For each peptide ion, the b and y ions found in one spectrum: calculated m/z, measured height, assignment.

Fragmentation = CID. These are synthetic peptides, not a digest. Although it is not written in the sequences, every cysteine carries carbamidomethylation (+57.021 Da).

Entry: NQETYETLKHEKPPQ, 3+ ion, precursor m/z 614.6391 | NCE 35
243.109 (7) "b2"
244.129 (8) "y2"
341.182 (7) "y3"
368.193 (5) "y6++"
372.151 (3) "b3"
432.240 (1) "y7++"
469.277 (4) "y4"
473.199 (2) "b4"
488.782 (2) "y8++"
539.306 (3) "y9++"
554.269 (1) "b9++"
598.320 (8) "y5"
603.828 (28) "y10++"
622.799 (1) "b10++"
636.262 (1) "b5"
685.359 (12) "y11++"
687.320 (2) "b11++"
735.883 (39) "y12++"
751.368 (4) "b12++"
765.305 (1) "b6"
799.894 (2) "b13++"
800.404 (100) "y13++"
848.420 (4) "b14++"
863.473 (1) "y7"
864.434 (2) "y14++"
866.353 (1) "b7"
976.557 (1) "y8"
979.437 (1) "b8"
1077.605 (1) "y9"
1107.532 (1) "b9"
1244.591 (1) "b10"
1369.711 (1) "y11"

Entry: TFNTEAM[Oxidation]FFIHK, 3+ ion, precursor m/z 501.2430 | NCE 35
142.589 (1) "y2++"
147.113 (1) "y1"
199.132 (1) "y3++"
249.123 (8) "b2"
272.666 (1) "y4++"
284.172 (1) "y2"
346.200 (1) "y5++"
363.166 (1) "b3"
397.256 (1) "y3"
419.718 (1) "y6++"
455.236 (1) "y7++"
464.214 (1) "b4"
519.758 (1) "y8++"
544.324 (1) "y4"
570.281 (9) "y9++"
593.257 (1) "b5"
627.303 (100) "y10++"
664.294 (1) "b6"
678.308 (1) "b11++"
691.393 (2) "y5"
700.837 (8) "y11++"
811.329 (1) "b7"
838.428 (1) "y6"
909.465 (1) "y7"
958.398 (1) "b8"
1038.508 (1) "y8"
1105.466 (1) "b9"
1139.555 (1) "y9"
1218.550 (1) "b10"

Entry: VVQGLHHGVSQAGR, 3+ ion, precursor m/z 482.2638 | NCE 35
152.092 (1) "y3++"
175.119 (1) "y1"
199.144 (12) "b2"
216.122 (1) "y4++"
232.140 (1) "y2"
259.638 (1) "y5++"
303.178 (2) "y3"
309.172 (1) "y6++"
327.203 (4) "b3"
337.683 (1) "y7++"
384.224 (1) "b4"
386.217 (3) "b7++"
406.212 (6) "y8++"
414.727 (5) "b8++"
431.236 (2) "y4"
464.262 (8) "b9++"
474.742 (6) "y9++"
497.308 (1) "b5"
507.778 (1) "b10++"
518.268 (10) "y5"
531.284 (5) "y10++"
559.794 (37) "y11++"
571.807 (1) "b11++"
607.325 (1) "b12++"
617.337 (2) "y6"
623.824 (100) "y12++"
634.367 (2) "b6"
635.836 (5) "b13++"
673.358 (16) "y13++"
674.358 (6) "y7"
771.426 (1) "b7"
811.417 (2) "y8"
828.448 (1) "b8"
927.516 (1) "b9"
948.476 (1) "y9"
1014.548 (1) "b10"

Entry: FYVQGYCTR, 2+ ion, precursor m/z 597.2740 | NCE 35
175.119 (1) "y1"
276.167 (4) "y2"
300.134 (1) "y4++"
311.139 (72) "b2"
328.645 (1) "y5++"
392.674 (3) "y6++"
410.207 (30) "b3"
436.197 (22) "y3"
442.208 (30) "y7++"
523.740 (5) "y8++"
538.266 (21) "b4"
656.282 (100) "y5"
758.351 (9) "b6"
784.341 (94) "y6"
883.409 (85) "y7"
918.381 (3) "b7"
1019.429 (2) "b8"
1046.472 (2) "y8"

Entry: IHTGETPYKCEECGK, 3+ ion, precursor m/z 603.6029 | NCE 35
204.134 (1) "y2"
205.113 (1) "b4++"
247.107 (1) "y4++"
251.150 (19) "b2"
320.158 (1) "b6++"
352.198 (3) "b3"
364.165 (4) "y3"
391.644 (3) "y6++"
409.219 (1) "b4"
450.217 (1) "b8++"
455.691 (1) "y7++"
493.208 (3) "y4"
514.264 (1) "b9++"
537.223 (2) "y8++"
538.262 (5) "b5"
585.750 (17) "y9++"
594.279 (39) "b10++"
622.250 (3) "y5"
636.273 (15) "y10++"
639.310 (1) "b6"
658.801 (1) "b11++"
700.795 (1) "y11++"
723.322 (3) "b12++"
729.305 (20) "y12++"
779.829 (100) "y13++"
782.281 (10) "y6"
803.337 (1) "b13++"
831.848 (1) "b14++"
899.426 (2) "b8"
910.376 (1) "y7"
1027.521 (1) "b9"
1073.439 (1) "y8"
1170.492 (1) "y9"
1187.551 (1) "b10"
1271.539 (1) "y10"

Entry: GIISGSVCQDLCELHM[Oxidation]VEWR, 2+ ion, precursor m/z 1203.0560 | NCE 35
361.198 (40) "y2"
371.229 (1) "b4"
428.250 (2) "b5"
490.241 (30) "y3"
515.282 (3) "b6"
589.309 (34) "y4"
614.351 (5) "b7"
736.345 (54) "y5"
752.340 (11) "y11++"
774.381 (9) "b8"
873.404 (100) "y6"
896.384 (25) "y13++"
902.440 (7) "b9"
908.905 (3) "b16++"
945.918 (25) "y14++"
958.439 (7) "b17++"
986.488 (69) "y7"
989.434 (15) "y15++"
1017.467 (62) "b10"
1017.945 (62) "y16++"
1061.461 (73) "y17++"
1115.530 (38) "y8"
1116.000 (38) "b19++"
1118.003 (46) "y18++"
1130.551 (27) "b11"
1174.545 (13) "y19++"
1275.561 (56) "y9"
1290.582 (5) "b12"
1388.645 (94) "y10"
1419.624 (22) "b13"
1503.672 (47) "y11"
1532.708 (18) "b14"
1631.730 (22) "y12"
1669.767 (96) "b15"
1791.761 (45) "y13"
1816.803 (22) "b16"
1890.830 (5) "y14"
1915.871 (23) "b17"
1977.862 (4) "y15"

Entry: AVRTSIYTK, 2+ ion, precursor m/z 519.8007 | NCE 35
147.113 (2) "y1"
171.113 (1) "b2"
248.160 (28) "y2"
258.150 (1) "b5++"
314.692 (1) "b6++"
327.214 (4) "b3"
396.224 (1) "b7++"
411.224 (24) "y3"
428.262 (3) "b4"
434.748 (3) "y7++"
446.748 (9) "b8++"
484.282 (5) "y8++"
515.294 (1) "b5"
524.308 (1) "y4"
611.340 (6) "y5"
628.378 (47) "b6"
712.388 (9) "y6"
791.441 (100) "b7"
868.489 (3) "y7"
892.489 (65) "b8"
967.557 (1) "y8"

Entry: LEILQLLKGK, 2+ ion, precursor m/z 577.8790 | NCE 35
204.134 (19) "y2"
243.134 (62) "b2"
332.229 (23) "y3"
343.732 (3) "y6++"
356.218 (43) "b3"
400.274 (5) "y7++"
445.313 (24) "y4"
456.816 (100) "y8++"
469.302 (13) "b4"
504.826 (1) "b9++"
521.337 (27) "y9++"
558.397 (37) "y5"
597.361 (10) "b5"
686.456 (57) "y6"
710.445 (28) "b6"
799.540 (80) "y7"
823.529 (23) "b7"
912.624 (76) "y8"
951.624 (5) "b8"
1008.645 (9) "b9"
1041.667 (3) "y9"

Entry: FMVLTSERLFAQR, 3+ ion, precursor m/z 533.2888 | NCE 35
152.092 (1) "y2++"
175.119 (1) "y1"
187.611 (1) "y3++"
261.145 (1) "y4++"
279.116 (24) "b2"
303.178 (1) "y2"
317.687 (1) "y5++"
374.215 (2) "y3"
378.185 (10) "b3"
395.738 (1) "y6++"
460.259 (3) "y7++"
482.750 (3) "b8++"
491.269 (4) "b4"
503.775 (10) "y8++"
521.283 (4) "y4"
539.292 (1) "b9++"
554.299 (19) "y9++"
592.316 (1) "b5"
610.841 (36) "y10++"
634.367 (1) "y5"
660.375 (100) "y11++"
679.348 (1) "b6"
712.374 (1) "b12++"
725.895 (13) "y12++"
790.468 (1) "y6"
808.391 (1) "b7"
919.511 (1) "y7"
964.492 (1) "b8"
1006.543 (1) "y8"
1077.576 (1) "b9"

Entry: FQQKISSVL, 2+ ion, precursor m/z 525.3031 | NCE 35
231.170 (11) "y2"
276.134 (52) "b2"
318.202 (5) "y3"
323.190 (1) "b5++"
366.706 (2) "b6++"
404.193 (15) "b3"
405.234 (12) "y4"
410.222 (9) "b7++"
451.769 (54) "y8++"
459.756 (92) "b8++"
518.318 (1) "y5"
532.288 (8) "b4"
645.372 (23) "b5"
646.413 (29) "y6"
732.404 (21) "b6"
774.472 (100) "y7"
819.436 (23) "b7"
902.531 (1) "y8"
918.504 (32) "b8"

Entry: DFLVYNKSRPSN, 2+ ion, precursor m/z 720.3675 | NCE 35
220.093 (1) "y2"
263.103 (33) "b2"
317.146 (19) "y3"
344.690 (1) "y6++"
376.187 (57) "b3"
401.712 (2) "y7++"
440.732 (1) "b7++"
473.247 (15) "y4"
475.255 (29) "b4"
532.778 (14) "y9++"
560.279 (47) "y5"
589.320 (16) "y10++"
610.825 (4) "b10++"
638.318 (8) "b5"
654.341 (21) "b11++"
688.374 (23) "y6"
752.361 (4) "b6"
802.417 (49) "y7"
880.456 (3) "b7"
965.480 (100) "y8"
967.488 (25) "b8"
1064.548 (25) "y9"
1123.589 (45) "b9"
1177.632 (4) "y10"
1220.642 (1) "b10"
1307.674 (1) "b11"
1324.701 (1) "y11"

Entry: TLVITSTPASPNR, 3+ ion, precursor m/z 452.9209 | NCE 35
145.085 (1) "y2++"
175.119 (3) "y1"
193.611 (1) "y3++"
215.139 (41) "b2"
237.127 (2) "y4++"
272.646 (1) "y5++"
289.162 (1) "y2"
314.207 (21) "b3"
321.172 (29) "y6++"
371.696 (1) "y7++"
386.215 (6) "y3"
415.212 (98) "y8++"
427.292 (14) "b4"
465.736 (3) "y9++"
473.247 (8) "y4"
522.278 (29) "y10++"
528.339 (5) "b5"
571.812 (100) "y11++"
615.371 (1) "b6"
628.354 (2) "y12++"
641.337 (7) "y6"
716.419 (8) "b7"
742.384 (1) "y7"
813.472 (1) "b8"
884.509 (1) "b9"
930.464 (1) "y9"
1068.594 (1) "b11"

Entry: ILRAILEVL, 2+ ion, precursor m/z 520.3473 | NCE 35
227.175 (1) "b2"
231.170 (14) "y2"
284.202 (1) "b5++"
360.213 (4) "y3"
383.277 (4) "b3"
405.266 (9) "b7++"
407.263 (3) "y7++"
454.800 (100) "b8++"
463.805 (45) "y8++"
473.297 (9) "y4"
567.398 (11) "b5"
586.381 (1) "y5"
657.418 (2) "y6"
680.482 (11) "b6"
809.524 (34) "b7"
813.519 (3) "y7"
908.593 (21) "b8"
926.603 (2) "y8"